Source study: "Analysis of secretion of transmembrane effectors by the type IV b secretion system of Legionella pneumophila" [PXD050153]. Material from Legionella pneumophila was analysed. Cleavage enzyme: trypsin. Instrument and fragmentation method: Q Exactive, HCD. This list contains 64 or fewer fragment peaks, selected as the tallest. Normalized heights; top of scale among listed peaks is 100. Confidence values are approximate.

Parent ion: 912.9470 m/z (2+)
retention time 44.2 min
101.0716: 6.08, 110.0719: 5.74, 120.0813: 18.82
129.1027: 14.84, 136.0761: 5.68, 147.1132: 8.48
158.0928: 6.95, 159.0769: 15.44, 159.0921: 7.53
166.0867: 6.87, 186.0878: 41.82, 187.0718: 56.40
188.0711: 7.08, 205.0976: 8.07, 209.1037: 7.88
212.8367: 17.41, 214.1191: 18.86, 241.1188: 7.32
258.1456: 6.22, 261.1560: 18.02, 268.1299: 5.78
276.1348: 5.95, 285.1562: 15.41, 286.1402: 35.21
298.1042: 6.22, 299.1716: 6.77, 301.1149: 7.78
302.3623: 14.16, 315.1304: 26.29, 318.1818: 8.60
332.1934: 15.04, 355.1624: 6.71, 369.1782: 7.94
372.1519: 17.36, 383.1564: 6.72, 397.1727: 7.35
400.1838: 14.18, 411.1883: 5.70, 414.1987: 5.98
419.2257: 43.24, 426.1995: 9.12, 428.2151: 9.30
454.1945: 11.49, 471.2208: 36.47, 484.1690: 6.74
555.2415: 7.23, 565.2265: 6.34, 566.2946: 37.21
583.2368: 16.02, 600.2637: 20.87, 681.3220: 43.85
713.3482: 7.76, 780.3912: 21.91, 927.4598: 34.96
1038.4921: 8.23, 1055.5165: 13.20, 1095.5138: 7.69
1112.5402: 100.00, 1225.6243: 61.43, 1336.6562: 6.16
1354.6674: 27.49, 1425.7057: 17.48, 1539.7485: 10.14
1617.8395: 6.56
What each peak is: 147.1132 -> y1 +K | 261.1560 -> y2 +N | 332.1934 -> y3 +A | 419.2257 -> y4 +S | 566.2946 -> y5 +F | 681.3220 -> y6 +D | 780.3912 -> y7 +V | 927.4598 -> y8 +F | 1055.5165 -> y9 +Q | 1112.5402 -> y10 +G | 1225.6243 -> y11 +L | 1354.6674 -> y12 +E | 1425.7057 -> y13 +A | 1539.7485 -> y14 +N | 187.0718 -> b2 +DA | 286.1402 -> b3 +V | 400.1838 -> b4 +N | 471.2208 -> b5 +A | 600.2637 -> b6 +E | 713.3482 -> b7 +L | 129.1027 -> y1-H2O | 1038.4921 -> y9-NH3 | 1095.5138 -> y10-NH3 | 1336.6562 -> y12-H2O | 268.1299 -> b3-H2O | 383.1564 -> b4-NH3 | 454.1945 -> b5-NH3 | 583.2368 -> b6-NH3 | 159.0769 -> a2 | 258.1456 -> a3 | 158.0928 -> internal NA-CO | 186.0878 -> internal NA | 214.1191 -> internal VN | 276.1348 -> internal QF | 285.1562 -> internal AVN | 299.1716 -> internal LGQ | 315.1304 -> internal NAE | 414.1987 -> internal VNAE | 428.2151 -> internal NAEL | 101.0716 -> immonium Q | 120.0813 -> immonium F
Peptide call: DAVNAELGQFVDFSANK
Reliability: 99%
Not ruled out: none
Share of listed intensity explained: 82%
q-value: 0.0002
Measured neutral mass: 1823.879 Da
Order not shown by the fragments: D1-A2